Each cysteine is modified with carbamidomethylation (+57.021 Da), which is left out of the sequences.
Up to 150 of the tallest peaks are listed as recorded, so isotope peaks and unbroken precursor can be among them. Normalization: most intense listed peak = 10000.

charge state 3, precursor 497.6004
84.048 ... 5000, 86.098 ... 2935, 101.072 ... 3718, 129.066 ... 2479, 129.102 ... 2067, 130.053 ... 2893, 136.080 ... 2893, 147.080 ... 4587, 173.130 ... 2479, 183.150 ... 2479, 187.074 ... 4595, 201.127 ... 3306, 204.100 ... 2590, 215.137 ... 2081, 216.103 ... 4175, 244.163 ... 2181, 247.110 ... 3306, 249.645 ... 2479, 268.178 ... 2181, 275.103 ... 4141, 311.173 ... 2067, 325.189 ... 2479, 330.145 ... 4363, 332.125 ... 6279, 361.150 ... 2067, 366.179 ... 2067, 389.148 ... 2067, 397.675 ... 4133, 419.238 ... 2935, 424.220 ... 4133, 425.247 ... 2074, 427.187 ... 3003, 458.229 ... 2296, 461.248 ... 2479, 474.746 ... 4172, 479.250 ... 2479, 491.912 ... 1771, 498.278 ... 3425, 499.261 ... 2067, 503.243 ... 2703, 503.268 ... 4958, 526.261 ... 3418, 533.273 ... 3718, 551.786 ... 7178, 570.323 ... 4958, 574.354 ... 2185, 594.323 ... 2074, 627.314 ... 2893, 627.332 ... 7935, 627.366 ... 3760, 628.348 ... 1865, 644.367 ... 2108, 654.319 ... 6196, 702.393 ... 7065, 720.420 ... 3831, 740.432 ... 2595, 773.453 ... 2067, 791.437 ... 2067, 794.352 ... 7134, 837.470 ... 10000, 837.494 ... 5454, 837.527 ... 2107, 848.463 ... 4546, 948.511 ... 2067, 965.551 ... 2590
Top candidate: SQNPVQPIGPQTPK
ID confidence: 0.99
Close rivals: nothing close
PTMs: none
Mass error: -6.4 ppm
Backbone bonds with an ion: 8 of 13
Protein match: Interstitial collagenase (MMP1, P03956)
Location: 263-276
Order taken from the database: Q2-N3, I8-G9, P10-T12, P13-K14
Fragment ions: imm L/I 86.098, y1-H2O+ 129.102, y2+ 244.163, internal-NPV 311.173, internal-PVQ 325.189, b3+ 330.145, y8++ 419.238, internal-PQTP 424.220, b4+ 427.187, b5+ 526.261, y5+ 570.323, internal-PIGPQT 594.323, b6+ 654.319, y13++ 702.393, y7+ 740.432, y8+ 837.494, y9-NH3+ 948.511, y9+ 965.551

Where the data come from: The sample was taken from Homo sapiens. Proteins were cut into peptides with trypsin. Instrument = TripleTOF 5600.